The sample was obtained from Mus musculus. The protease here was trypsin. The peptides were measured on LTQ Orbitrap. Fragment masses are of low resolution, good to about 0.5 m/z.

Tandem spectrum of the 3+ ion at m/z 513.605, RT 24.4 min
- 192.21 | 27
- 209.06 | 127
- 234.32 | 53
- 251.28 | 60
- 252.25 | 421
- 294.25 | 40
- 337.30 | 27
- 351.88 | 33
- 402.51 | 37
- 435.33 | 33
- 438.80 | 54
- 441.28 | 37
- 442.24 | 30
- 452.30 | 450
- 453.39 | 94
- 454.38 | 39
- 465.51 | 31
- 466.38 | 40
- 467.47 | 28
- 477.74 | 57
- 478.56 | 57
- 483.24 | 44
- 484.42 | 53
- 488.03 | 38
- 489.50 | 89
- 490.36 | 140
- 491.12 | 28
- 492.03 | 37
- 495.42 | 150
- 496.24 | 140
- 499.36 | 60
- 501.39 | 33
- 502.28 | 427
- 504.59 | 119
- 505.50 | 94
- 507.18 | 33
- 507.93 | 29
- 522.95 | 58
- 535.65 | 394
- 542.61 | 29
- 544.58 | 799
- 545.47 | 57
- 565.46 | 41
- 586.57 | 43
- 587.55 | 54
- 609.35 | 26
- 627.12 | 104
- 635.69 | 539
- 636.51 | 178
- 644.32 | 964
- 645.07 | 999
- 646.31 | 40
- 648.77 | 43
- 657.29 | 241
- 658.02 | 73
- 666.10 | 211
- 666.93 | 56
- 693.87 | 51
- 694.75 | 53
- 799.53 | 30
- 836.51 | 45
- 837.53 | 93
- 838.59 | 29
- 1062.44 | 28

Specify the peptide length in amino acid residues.
The peptide is 13 residues long.

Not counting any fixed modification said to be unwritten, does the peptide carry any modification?
Yes. To be listed: a heavy SILAC label on K13.

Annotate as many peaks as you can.
y2 +VK(+6) (252.25), y4 +QD (495.42), y7 +TQL (837.53), y8^2 +H (488.03), y9^2 +I (544.58), y11^2 +QD (666.10), y12^3 +H (490.36), b2 +AH (209.06), b3 +Q (337.30), b4 +D (452.30), b5 +I (565.46), b6^2 +H (351.88), b8^2 +TQ (466.38), b9^2 +L (522.95), b11^2 +QD (644.32), b12^2 +V (693.87), y11-H2O^2 or y11-NH3^2 (657.29), b4 iso1 (453.39), y7 iso1 (838.59)

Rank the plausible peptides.
* AHQDIHTQLQDVK(+6), confident, 99%